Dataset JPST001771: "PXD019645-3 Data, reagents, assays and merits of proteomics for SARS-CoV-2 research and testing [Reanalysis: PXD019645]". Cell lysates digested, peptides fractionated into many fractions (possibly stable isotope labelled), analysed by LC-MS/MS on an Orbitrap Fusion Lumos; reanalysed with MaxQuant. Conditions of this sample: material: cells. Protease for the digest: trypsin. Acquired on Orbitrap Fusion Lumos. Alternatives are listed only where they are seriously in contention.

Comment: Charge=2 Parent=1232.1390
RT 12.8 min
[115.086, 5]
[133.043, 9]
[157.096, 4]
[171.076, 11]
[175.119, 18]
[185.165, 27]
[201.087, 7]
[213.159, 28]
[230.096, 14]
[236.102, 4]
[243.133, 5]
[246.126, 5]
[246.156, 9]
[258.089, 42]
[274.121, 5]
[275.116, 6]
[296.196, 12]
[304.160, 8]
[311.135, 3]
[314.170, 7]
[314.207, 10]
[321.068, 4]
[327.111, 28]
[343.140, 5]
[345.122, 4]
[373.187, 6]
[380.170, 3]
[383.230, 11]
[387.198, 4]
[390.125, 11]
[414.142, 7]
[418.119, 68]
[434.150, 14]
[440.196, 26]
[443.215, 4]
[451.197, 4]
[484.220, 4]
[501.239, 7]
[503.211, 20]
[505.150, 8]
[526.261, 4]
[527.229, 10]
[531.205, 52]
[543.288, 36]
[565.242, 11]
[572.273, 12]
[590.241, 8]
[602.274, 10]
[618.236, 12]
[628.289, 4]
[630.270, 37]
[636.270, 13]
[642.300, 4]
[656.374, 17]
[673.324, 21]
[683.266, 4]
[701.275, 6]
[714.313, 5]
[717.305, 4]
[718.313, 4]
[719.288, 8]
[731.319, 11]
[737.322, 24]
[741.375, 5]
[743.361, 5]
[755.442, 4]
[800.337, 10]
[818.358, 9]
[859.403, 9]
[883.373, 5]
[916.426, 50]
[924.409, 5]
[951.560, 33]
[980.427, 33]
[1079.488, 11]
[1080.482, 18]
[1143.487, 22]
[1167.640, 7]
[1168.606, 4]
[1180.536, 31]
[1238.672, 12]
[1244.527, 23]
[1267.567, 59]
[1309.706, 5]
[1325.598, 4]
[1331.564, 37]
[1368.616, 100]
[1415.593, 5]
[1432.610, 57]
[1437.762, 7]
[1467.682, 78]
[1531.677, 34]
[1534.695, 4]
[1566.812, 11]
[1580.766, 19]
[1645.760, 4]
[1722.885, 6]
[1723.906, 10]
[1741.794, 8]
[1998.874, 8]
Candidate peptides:
* AELEAQVGVEQAASEPVVLPAEAR, 90%
PTMs: none; Formula: C106H175N29O38; Precursor mass error: -0.7 ppm; Matched intensity: 13%; Bonds covered: 16 of 23; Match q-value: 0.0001; Observed mass: 2462.263 Da; Residues whose order the peaks leave open: A1-E2, A5-Q6, G8-V9, S14-E15, P16-V17, P20-E22
Peak assignments:
- y1, 175.119
- y2, 246.156
- y5, 543.288
- y6, 656.374
- y7, 755.442
- y9, 951.560
- y11, 1167.640
- y12, 1238.672
- y13, 1309.706
- y14, 1437.762
- y15, 1566.812
- y17, 1722.885
- b2, 201.087
- b3, 314.170
- b4, 443.215
- b6, 642.300
- b7, 741.375
- y5-NH3, 526.261